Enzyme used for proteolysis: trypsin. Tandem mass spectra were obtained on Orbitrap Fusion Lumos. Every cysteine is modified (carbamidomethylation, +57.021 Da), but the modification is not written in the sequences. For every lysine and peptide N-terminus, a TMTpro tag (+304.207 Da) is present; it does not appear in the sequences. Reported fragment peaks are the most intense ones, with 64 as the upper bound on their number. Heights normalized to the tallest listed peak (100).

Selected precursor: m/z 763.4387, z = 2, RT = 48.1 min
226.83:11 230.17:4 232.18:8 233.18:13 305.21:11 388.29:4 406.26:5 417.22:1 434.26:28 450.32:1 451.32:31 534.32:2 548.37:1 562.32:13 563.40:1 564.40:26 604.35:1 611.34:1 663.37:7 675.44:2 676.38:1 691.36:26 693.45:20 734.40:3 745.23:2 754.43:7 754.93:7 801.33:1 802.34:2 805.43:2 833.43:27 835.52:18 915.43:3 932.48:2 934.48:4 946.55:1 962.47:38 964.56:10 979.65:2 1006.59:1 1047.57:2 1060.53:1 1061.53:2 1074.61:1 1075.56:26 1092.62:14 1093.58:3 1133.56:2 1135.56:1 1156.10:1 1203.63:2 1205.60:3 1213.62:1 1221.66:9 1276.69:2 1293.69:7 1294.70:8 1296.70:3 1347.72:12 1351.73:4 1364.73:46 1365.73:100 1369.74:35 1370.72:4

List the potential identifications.
EQEAAELK (confidence 99%)

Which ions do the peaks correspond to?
[(962.47, "b6"), (451.32, "y1"), (434.26, "b1"), (833.43, "b5"), (564.40, "y2"), (691.36, "b3"), (1075.56, "b7"), (693.45, "y3"), (835.52, "y5"), (1092.62, "y7"), (562.32, "b2"), (305.21, "tag ion"), (964.56, "y6"), (663.37, "a3"), (754.93, "parent-NH3++"), (754.43, "parent-H2O++"), (406.26, "a1"), (934.48, "a6"), (805.43, "a5"), (675.44, "y3-H2O"), (534.32, "a2"), (1047.57, "a7"), (946.55, "y6-H2O"), (1074.61, "y7-H2O")]

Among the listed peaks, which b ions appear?
b1, b2, b3, b5, b6 and b7.

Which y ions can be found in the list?
y1, y2, y3, y5, y6 and y7.

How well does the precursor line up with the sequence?
Expected m/z 763.4395; deviation -1.1 ppm.